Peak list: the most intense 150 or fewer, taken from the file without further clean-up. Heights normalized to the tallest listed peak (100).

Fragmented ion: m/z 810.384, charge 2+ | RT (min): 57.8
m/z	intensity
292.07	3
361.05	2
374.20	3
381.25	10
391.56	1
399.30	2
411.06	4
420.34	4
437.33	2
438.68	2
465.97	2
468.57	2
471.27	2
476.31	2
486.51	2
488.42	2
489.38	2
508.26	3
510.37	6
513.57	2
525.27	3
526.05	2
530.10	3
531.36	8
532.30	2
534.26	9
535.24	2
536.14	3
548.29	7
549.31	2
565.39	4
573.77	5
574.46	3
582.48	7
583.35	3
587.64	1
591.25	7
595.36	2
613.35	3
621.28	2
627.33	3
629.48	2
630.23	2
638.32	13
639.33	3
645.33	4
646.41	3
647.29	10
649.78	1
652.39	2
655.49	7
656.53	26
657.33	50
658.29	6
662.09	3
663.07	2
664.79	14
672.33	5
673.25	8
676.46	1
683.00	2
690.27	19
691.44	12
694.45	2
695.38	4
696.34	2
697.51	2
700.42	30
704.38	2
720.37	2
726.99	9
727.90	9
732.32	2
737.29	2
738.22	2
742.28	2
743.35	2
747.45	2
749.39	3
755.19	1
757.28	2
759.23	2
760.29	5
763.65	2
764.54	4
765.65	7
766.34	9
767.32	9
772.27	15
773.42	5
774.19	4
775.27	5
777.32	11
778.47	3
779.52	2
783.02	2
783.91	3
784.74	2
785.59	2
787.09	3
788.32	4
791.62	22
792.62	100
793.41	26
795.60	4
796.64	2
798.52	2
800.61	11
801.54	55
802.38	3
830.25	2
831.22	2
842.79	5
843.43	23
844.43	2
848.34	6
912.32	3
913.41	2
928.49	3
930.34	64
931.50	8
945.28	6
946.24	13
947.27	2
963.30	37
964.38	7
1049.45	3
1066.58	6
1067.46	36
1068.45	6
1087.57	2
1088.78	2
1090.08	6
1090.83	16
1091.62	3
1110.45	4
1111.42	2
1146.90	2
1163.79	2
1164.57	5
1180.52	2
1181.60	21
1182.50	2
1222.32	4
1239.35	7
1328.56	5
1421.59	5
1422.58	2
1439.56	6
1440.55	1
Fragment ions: 381.25 [y3], 510.37 [y4], 657.33 [y5], 772.27 [y6], 843.43 [y7], 930.34 [y8], 1067.46 [y9], 534.26 [y9(2+)], 1181.60 [y10], 1328.56 [y11], 664.79 [y11(2+)], 700.42 [y12(2+)], 292.07 [b3], 690.27 [b6], 777.32 [b7], 848.34 [b8], 963.30 [b9], 1110.45 [b10], 1439.56 [b13], 1049.45 [y9-H2O], 1164.57 [y10-NH3], 536.14 [b5-NH3], 672.33 [b6-H2O], 673.25 [b6-NH3], 759.23 [b7-H2O], 760.29 [b7-NH3], 945.28 [b9-H2O], 1421.59 [b13-H2O], 801.54 [precursor-H2O(2+)], 658.29 [y5 isotope], 773.42 [y6 isotope], 778.47 [b7 isotope], 844.43 [y7 isotope], 931.50 [y8 isotope], 964.38 [b9 isotope], 1068.45 [y9 isotope], 1111.42 [b10 isotope], 1182.50 [y10 isotope], 1440.55 [b13 isotope]
Shortlist:
- GYAFNHSADFETVR[Label:13C(6)], 99%
Modifications: a heavy SILAC label on R14
Calculated monoisotopic mass: 1618.7471 Da
Intensity explained: 48%
Bond coverage: 11 of 13
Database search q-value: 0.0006

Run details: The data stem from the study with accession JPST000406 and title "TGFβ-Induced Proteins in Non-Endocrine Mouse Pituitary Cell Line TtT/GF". The sample was obtained from Mus musculus. The sample: strain: TtT/GF; material: cultured cells; silac mix: vehicle (light) and SB431542 TGFβ receptor I inhibitor (heavy); fraction: fraction 9. Proteolysis was carried out with trypsin. Spectrometer: LTQ Orbitrap. MS2 resolution: low (0.5 m/z tolerance).